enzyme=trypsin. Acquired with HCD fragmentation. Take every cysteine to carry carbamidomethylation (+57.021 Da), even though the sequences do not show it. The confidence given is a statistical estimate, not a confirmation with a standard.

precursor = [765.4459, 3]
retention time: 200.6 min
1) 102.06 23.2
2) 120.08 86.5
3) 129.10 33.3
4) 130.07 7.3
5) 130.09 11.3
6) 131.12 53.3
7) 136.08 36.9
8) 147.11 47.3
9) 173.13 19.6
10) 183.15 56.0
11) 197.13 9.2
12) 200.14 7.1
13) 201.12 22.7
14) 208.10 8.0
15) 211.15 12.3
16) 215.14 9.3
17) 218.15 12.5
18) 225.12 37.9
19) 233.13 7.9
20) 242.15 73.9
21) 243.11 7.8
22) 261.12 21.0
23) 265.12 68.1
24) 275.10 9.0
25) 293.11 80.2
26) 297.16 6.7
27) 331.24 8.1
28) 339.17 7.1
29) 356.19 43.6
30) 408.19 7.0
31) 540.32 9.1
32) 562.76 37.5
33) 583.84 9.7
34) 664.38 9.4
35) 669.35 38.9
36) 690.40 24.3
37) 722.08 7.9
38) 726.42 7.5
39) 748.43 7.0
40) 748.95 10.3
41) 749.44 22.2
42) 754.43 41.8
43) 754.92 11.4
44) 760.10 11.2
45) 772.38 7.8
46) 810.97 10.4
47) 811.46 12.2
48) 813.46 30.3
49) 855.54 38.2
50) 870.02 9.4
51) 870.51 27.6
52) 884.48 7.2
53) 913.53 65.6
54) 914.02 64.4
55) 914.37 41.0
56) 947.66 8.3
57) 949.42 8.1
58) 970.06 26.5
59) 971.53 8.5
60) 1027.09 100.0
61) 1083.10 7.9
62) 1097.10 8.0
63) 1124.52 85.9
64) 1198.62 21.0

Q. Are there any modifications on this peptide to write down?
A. Negative.

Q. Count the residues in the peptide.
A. Peptide length = 21 residues.

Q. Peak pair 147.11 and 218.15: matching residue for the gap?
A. The peaks are 71.04 apart, matching alanine (A) with residue mass 71.04.

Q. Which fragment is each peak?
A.
102.06  E immonium
129.10  y_1-18
130.09  y_1-17
147.11  y_1
200.14  y_2-18
201.12  y_2-17
218.15  y_2
225.12  b_2-17
242.15  b_2
331.24  y_3
339.17  b_3-17
356.19  b_3
748.95  y_14^2+
813.46  y_15^2+
855.54  y_8
870.02  y_16^2+
913.53  y_17^2+
970.06  y_18^2+
1027.09  y_19^2+

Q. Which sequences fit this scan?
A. LQNLSLEGLRLSDPIVNTLAK, 99%

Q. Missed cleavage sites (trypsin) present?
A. 1 missed, following R10.